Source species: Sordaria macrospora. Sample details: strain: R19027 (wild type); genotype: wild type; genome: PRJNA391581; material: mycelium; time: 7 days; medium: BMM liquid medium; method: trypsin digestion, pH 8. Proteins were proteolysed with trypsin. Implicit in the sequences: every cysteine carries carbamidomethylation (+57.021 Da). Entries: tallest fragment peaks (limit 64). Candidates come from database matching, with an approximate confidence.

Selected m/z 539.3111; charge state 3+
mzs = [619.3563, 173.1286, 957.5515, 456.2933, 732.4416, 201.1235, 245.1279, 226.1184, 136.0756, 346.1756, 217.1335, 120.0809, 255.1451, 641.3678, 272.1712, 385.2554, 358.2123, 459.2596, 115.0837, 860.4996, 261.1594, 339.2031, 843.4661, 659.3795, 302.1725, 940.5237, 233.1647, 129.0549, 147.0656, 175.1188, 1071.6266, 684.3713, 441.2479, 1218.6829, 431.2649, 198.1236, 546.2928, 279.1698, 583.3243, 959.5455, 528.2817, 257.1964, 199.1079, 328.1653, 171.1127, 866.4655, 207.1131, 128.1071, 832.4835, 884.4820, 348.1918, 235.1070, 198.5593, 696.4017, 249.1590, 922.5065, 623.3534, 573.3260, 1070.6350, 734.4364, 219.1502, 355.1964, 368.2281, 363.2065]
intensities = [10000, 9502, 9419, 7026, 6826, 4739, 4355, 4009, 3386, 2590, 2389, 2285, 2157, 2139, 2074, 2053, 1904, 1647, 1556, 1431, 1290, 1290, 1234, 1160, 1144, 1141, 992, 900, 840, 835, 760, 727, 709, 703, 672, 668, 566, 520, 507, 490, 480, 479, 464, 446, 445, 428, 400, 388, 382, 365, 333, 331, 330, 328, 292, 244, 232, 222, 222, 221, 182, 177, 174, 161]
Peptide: TVTPFLPQLYALPR
Certainty: firm
Lower-ranked matches: none in contention
Theoretical neutral mass: 1614.9134 Da
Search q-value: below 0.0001
Protein match: DUF1295-domain-containing protein (SMACR_00167, A0A8S8ZFG2)
Position in protein: 24-37
Protein's organism: Sordaria macrospora
Order not fixed by the main ion series: T1-V2, P4-F5
Fragment matches:
175.1188  y1
272.1712  y2
385.2554  y3
456.2933  y4
619.3563  y5
732.4416  y6
860.4996  y7
957.5515  y8
1070.6350  y9
201.1235  b2
302.1725  b3
546.2928  b5
659.3795  b6
884.4820  b8
255.1451  y2-NH3
368.2281  y3-NH3
358.2123  y6-NH3²⁺
843.4661  y7-NH3
940.5237  y8-NH3
528.2817  b5-H2O
641.3678  b6-H2O
173.1286  a2
171.1127  int(TP-CO)
198.1236  int(PQ-CO)
199.1079  int(TP)
207.1131  int(YA-CO)
217.1335  int(PF-CO)
226.1184  int(PQ)
233.1647  int(FL-CO)
235.1070  int(YA)
245.1279  int(PF)
261.1594  int(FL)
328.1653  int(TPF-H2O)
339.2031  int(LPQ)
346.1756  int(TPF)
348.1918  int(LYA)
459.2596  int(TPFL)
583.3243  int(PFLPQ)
120.0809  imm. F
136.0756  imm. Y